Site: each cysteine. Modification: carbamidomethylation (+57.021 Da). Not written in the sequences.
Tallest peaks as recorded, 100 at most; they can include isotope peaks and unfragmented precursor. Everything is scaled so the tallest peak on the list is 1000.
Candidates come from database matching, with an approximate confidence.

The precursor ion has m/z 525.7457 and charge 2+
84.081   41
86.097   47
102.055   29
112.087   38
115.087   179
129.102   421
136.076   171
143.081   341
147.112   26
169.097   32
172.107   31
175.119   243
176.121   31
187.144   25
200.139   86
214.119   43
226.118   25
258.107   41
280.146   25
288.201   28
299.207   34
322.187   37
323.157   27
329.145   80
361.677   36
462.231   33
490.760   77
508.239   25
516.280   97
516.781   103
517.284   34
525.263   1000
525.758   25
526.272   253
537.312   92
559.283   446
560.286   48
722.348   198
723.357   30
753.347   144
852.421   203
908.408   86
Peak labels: 559.283 -> y5+; 143.081 -> b2+; 722.348 -> y6+; 115.087 -> a2+; 136.076 -> Imm-Y; 908.408 -> y8+; 329.145 -> b4+; 560.286 -> y5+ 13C; 214.119 -> b3+; 258.107 -> AAD internal; 112.087 -> Imm-R-NH3; 361.677 -> y6++; 462.231 -> y4+; 723.357 -> y6+ 13C; 102.055 -> Imm-E; 280.146 -> y5++
Leading candidate: AAADYPSREA
Assignment confidence: confident, 99%
PTMs: none | Precursor mass error: -0.9 ppm | Intensity explained: 36% | Bonds covered: 5 of 9 | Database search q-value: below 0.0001 | Measured neutral mass: 1049.477 Da | Order not shown by the fragments: S7-A10

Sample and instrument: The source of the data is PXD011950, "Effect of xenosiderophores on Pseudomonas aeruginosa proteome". Sample species: Pseudomonas aeruginosa PAO1. Sample conditions: strain: PAO1; material: cell lysate; medium: iron-starvation medium. Proteins were subjected to digestion with trypsin. Source instrument: Q Exactive.